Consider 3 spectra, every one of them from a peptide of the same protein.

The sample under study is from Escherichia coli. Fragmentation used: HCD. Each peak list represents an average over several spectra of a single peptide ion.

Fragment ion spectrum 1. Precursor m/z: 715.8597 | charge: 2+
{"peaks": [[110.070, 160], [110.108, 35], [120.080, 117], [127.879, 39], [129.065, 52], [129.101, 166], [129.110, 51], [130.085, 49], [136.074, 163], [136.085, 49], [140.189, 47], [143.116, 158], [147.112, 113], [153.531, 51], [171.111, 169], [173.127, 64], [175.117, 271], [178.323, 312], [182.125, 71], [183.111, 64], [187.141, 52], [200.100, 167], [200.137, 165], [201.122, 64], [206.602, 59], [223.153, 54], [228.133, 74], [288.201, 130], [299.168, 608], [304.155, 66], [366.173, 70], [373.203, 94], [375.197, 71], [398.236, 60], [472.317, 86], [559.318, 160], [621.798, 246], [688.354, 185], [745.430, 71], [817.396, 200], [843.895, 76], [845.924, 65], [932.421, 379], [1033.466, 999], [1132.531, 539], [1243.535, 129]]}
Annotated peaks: y(1) = 175.12, y(2) = 304.16, y(3) = 375.20, y(5) = 559.32, y(6) = 688.35, y(7) = 817.40, y(8) = 932.42, y(9) = 1033.47, y(10) = 1132.53, b(2) = 171.11, b(3) = 299.17, b(4) = 398.24, y(11)-H2O^2+ = 621.80, a(2) = 143.12, int(VT-CO) = 173.13, int(VT-H2O) = 183.11, int(AQ) = 200.10, int(QV-CO) = 200.14, int(VT) = 201.12, int(QV) = 228.13, imm R = 129.11
Sequence: VAQVTDEEALAER, 99%

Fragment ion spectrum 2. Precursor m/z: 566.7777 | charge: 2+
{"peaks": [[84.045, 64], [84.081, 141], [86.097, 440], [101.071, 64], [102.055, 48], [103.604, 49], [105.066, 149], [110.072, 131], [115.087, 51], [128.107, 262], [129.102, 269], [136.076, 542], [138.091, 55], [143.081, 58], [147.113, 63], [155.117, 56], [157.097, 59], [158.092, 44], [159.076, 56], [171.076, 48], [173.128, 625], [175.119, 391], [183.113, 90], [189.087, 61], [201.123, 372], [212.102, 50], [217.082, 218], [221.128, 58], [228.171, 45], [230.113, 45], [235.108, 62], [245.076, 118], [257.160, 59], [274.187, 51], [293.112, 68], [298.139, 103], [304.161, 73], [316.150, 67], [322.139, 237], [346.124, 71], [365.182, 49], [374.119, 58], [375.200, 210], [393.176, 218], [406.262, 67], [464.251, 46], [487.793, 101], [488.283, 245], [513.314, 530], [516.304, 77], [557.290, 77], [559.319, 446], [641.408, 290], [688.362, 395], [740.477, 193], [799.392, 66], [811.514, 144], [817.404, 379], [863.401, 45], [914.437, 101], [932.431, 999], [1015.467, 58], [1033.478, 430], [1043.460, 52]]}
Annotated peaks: y(1) = 175.12, y(2) = 304.16, y(3) = 375.20, y(4) = 488.28, y(5) = 559.32, y(6) = 688.36, y(7) = 817.40, y(8) = 932.43, y(9) = 1033.48, b(2) = 201.12, b(3) = 316.15, y(1)-NH3 = 158.09, y(7)-H2O = 799.39, y(9)-H2O = 1015.47, b(2)-H2O = 183.11, b(3)-H2O = 298.14, a(2) = 173.13, int(TD-CO) = 189.09, int(TD) = 217.08, int(DE) = 245.08, int(TDE) = 346.12, int(DEE) = 374.12, imm E-H2O = 84.05, imm L/I = 86.10, imm E = 102.06
Sequence: VTDEEALAER, 99%

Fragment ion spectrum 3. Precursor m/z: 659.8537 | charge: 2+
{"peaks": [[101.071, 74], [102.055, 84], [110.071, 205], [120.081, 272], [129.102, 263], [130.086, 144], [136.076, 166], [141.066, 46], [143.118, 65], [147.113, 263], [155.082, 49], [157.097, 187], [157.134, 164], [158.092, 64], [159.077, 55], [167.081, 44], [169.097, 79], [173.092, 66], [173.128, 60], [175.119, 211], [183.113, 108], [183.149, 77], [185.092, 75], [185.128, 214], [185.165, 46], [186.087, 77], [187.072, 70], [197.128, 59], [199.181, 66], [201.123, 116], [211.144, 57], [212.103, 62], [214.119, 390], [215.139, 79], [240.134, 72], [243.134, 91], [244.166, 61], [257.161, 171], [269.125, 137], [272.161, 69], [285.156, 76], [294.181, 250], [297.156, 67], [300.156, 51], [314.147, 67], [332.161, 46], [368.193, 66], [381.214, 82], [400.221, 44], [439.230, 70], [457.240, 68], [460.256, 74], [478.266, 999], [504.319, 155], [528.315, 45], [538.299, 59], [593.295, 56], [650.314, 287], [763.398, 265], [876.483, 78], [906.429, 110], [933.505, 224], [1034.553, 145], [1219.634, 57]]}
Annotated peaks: y(1) = 147.11, y(2) = 294.18, y(3) = 381.21, y(4) = 478.27, y(5) = 593.30, y(6) = 650.31, y(7) = 763.40, y(8) = 876.48, y(9) = 933.51, y(10) = 1034.55, y(13) = 1219.63, b(2) = 157.10, b(3) = 214.12, b(4) = 285.16, y(1)-NH3 = 130.09, y(4)-H2O = 460.26, b(5)-H2O = 368.19, b(7)-H2O = 538.30, a(2) = 129.10, a(4) = 257.16, int(TG-H2O) = 141.07, int(AT-H2O) = 155.08, int(TG) = 159.08, int(PS-H2O) = 167.08, int(AT) = 173.09, int(PS) = 185.09, int(GGA) = 186.09, int(TGL) = 272.16, int(PSF-H2O) = 314.15, int(PSF) = 332.16, imm F = 120.08
Sequence: VGGATGLIGDPSFK, 99%

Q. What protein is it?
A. Tyrosine--tRNA ligase (tyrS, P0AGJ9).

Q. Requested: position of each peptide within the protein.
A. VAQVTDEEALAER (16-28), VTDEEALAER (19-28), VGGATGLIGDPSFK (72-85).

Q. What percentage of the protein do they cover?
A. 6% of the sequence (27 out of 424 residues).